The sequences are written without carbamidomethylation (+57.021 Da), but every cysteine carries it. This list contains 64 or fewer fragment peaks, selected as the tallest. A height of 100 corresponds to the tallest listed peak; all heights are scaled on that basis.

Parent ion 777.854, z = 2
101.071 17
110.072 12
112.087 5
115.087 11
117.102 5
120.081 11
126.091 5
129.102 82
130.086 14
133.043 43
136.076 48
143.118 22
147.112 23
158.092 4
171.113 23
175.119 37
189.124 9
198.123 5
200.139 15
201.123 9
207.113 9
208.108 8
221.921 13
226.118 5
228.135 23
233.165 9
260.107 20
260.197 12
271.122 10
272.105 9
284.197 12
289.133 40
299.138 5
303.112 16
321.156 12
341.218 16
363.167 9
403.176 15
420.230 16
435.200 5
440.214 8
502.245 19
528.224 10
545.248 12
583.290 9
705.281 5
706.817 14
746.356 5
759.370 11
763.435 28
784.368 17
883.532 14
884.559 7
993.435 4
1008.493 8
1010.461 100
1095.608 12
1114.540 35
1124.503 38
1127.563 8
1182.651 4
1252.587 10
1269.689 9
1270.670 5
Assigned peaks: 147.112 is y(1); 260.197 is y(2); 420.230 is y(3); 583.290 is y(4); 784.368 is y(6); 1010.461 is y(8); 1124.503 is y(9); 1252.587 is y(10); 706.817 is y(11)++; 303.112 is b(2); 545.248 is b(4); 129.102 is y(1)-H2O; 130.086 is y(1)-NH3; 993.435 is y(8)-NH3; 528.224 is b(4)-NH3; 115.087 is a(1); 403.176 is internal CKN; 133.043 is imm(C(cam)); 136.076 is imm(Y)
Best match: (+43.01)-VCKNPESNYCLK (confident)
Modified residues: carbamylation on the N-terminus | Theoretical neutral mass: 1553.6966 Da | Intensity explained: 47% | Cleavages seen: 9 of 11 | Source protein: All-trans-retinol dehydrogenase [NAD(+)] ADH1B (ADH1B, P00325) | Protein positions: 103-114

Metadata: Species of origin: Homo sapiens. The sample: material: liver tissue; method: LC-MS/MS, Q Exactive HF. Proteins were proteolysed with trypsin. Peptide fragmentation: HCD.